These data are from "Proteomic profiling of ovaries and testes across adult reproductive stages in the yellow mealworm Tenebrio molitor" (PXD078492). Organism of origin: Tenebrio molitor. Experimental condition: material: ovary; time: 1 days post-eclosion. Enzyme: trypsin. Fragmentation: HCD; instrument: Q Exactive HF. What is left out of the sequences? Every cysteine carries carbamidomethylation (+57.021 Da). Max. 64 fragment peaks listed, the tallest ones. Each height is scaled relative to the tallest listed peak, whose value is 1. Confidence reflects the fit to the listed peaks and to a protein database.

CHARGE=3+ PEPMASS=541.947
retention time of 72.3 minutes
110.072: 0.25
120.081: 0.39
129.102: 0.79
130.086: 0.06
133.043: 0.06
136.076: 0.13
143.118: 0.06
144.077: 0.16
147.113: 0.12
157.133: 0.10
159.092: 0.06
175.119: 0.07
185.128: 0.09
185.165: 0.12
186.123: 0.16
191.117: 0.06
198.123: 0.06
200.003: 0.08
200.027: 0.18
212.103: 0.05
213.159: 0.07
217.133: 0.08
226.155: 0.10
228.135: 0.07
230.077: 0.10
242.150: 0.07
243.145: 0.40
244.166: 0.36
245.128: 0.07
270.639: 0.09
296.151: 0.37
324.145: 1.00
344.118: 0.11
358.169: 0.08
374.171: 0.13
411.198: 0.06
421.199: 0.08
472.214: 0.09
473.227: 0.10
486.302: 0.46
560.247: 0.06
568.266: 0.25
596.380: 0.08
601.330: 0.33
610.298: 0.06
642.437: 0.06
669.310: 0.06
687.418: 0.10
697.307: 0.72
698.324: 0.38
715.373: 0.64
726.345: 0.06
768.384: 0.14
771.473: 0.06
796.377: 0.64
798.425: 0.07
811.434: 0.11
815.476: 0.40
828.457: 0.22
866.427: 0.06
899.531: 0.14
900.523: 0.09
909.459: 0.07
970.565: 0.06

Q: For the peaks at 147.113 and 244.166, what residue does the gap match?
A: The peaks are 97.053 apart, matching proline (P) with residue mass 97.053.

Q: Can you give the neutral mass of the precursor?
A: That works out to 1622.819 Da: (m/z − 1.00728) × 3.

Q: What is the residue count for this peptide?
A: Residue count: 14.

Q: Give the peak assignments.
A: 147.113 (y(1) +K); 244.166 (y(2) +P); 486.302 (y(5) +GGK); 601.330 (y(6) +D); 715.373 (y(7) +N); 828.457 (y(8) +L); 324.145 (b(2) +HW); 421.199 (b(3) +P); 568.266 (b(4) +F); 697.307 (b(5) +E); 796.377 (b(6) +V); 909.459 (b(7) +L); 129.102 (y(1)-H2O); 130.086 (y(1)-NH3); 226.155 (y(2)-H2O); 811.434 (y(8)-NH3); 296.151 (a(2)); 669.310 (a(5)); 768.384 (a(6)); 185.165 (internal VL-CO); 186.123 (internal GK); 213.159 (internal VL); 217.133 (internal PF-CO); 228.135 (internal LN); 230.077 (internal ND); 243.145 (internal GGK); 245.128 (internal PF); 344.118 (internal NDGG); 358.169 (internal DGGK); 374.171 (internal PFE); 560.247 (internal WPFE); 110.072 (imm H); 120.081 (imm F); 159.092 (imm W)

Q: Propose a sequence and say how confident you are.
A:
1. HWPFEVLNDGGKPK [near certain, 99%]

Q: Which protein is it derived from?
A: Heat shock 70 kDa protein cognate 4 (GEV33_012327, A0A8J6H9Z3), residues 543 to 556.

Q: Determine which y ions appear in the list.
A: y1, y2, y5, y6, y7 and y8.

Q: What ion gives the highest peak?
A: That peak, m/z 324.145, is b(2): the first 2 residues (HW), charge 1+.